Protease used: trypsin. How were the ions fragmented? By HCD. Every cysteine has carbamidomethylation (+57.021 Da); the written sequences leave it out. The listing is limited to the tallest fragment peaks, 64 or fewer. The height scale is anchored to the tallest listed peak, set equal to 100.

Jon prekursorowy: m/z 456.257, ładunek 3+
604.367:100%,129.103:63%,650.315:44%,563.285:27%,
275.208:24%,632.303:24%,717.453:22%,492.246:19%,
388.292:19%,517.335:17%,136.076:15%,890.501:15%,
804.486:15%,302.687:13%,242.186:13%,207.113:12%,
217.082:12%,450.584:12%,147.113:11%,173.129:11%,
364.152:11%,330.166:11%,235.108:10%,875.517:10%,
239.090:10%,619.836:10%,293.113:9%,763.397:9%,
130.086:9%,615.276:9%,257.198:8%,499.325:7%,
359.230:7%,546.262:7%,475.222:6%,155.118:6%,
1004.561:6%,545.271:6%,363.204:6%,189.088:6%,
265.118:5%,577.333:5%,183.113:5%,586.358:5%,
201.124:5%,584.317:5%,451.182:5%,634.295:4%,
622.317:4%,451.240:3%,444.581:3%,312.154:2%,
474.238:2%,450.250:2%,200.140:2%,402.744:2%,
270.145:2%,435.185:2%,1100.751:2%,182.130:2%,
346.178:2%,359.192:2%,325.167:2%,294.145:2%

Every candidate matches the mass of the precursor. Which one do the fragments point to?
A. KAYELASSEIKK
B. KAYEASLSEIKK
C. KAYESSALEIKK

B - KAYEASLSEIKK.

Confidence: near certain, 99%
Assignments: 147.11 -> y1 +K, 275.21 -> y2 +K, 388.29 -> y3 +I, 517.34 -> y4 +E, 604.37 -> y5 +S, 302.69 -> y5 2+, 717.45 -> y6 +L, 359.23 -> y6 2+, 804.49 -> y7 +S, 402.74 -> y7 2+, 875.52 -> y8 +A, 1004.56 -> y9 +E, 584.32 -> y10 2+ +Y, 619.84 -> y11 2+ +A, 200.14 -> b2 +KA, 363.20 -> b3 +Y, 492.25 -> b4 +E, 563.29 -> b5 +A, 650.32 -> b6 +S, 763.40 -> b7 +L, 129.10 -> y1-H2O, 130.09 -> y1-NH3, 257.20 -> y2-H2O, 499.33 -> y4-H2O, 586.36 -> y5-H2O, 182.13 -> b2-H2O, 183.11 -> b2-NH3, 346.18 -> b3-NH3, 474.24 -> b4-H2O, 475.22 -> b4-NH3, 545.27 -> b5-H2O, 546.26 -> b5-NH3, 632.30 -> b6-H2O, 622.32 -> a6, 450.25 -> parent-H2O 3+, 450.58 -> parent-NH3 3+, 173.13 -> int SL-CO, 189.09 -> int SE-CO, 201.12 -> int SL, 207.11 -> int AY-CO, 217.08 -> int SE, 235.11 -> int AY, 242.19 -> int IK, 265.12 -> int YE-CO, 293.11 -> int YE, 312.15 -> int LSE-H2O, 330.17 -> int LSE, 359.19 -> int ASLS, 364.15 -> int AYE, 435.19 -> int AYEA, 451.18 -> int YEAS, 136.08 -> imm. Y